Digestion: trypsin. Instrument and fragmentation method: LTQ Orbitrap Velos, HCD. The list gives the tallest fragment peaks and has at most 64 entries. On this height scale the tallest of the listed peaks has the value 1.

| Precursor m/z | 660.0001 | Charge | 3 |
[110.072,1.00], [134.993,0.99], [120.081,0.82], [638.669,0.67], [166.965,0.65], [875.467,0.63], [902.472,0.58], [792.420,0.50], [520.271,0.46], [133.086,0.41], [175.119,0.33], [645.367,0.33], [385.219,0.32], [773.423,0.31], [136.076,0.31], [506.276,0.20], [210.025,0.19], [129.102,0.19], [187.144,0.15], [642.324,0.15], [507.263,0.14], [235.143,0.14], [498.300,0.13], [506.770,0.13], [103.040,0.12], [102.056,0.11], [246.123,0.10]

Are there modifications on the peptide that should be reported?
Yes, list oxidation on M9.

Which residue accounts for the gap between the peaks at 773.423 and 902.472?
The match is glutamate (E): gap 129.049, residue mass 129.043.

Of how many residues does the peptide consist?
The peptide is 15 residues long.

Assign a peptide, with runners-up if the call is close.
RLDLFQEHM[Oxidation]FEVLER
Certainty: 0.99
Other possibilities: none in contention

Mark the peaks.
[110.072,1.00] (imm. H), [134.993,0.99] (?), [120.081,0.82] (imm. F), [638.669,0.67] (prec-CH4SO 3+), [166.965,0.65] (?), [875.467,0.63] (?), [902.472,0.58] (b7), [792.420,0.50] (y6), [520.271,0.46] (b8 2+), [133.086,0.41] (?), [175.119,0.33] (y1), [645.367,0.33] (b5), [385.219,0.32] (b3), [773.423,0.31] (b6), [136.076,0.31] (?), [506.276,0.20] (?), [210.025,0.19] (?), [129.102,0.19] (?), [187.144,0.15] (?), [642.324,0.15] (?), [507.263,0.14] (?), [235.143,0.14] (?), [498.300,0.13] (b4), [506.770,0.13] (?), [103.040,0.12] (?), [102.056,0.11] (imm. E), [246.123,0.10] (?)

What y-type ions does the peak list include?
y1 and y6.

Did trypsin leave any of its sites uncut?
n = 1; after R1.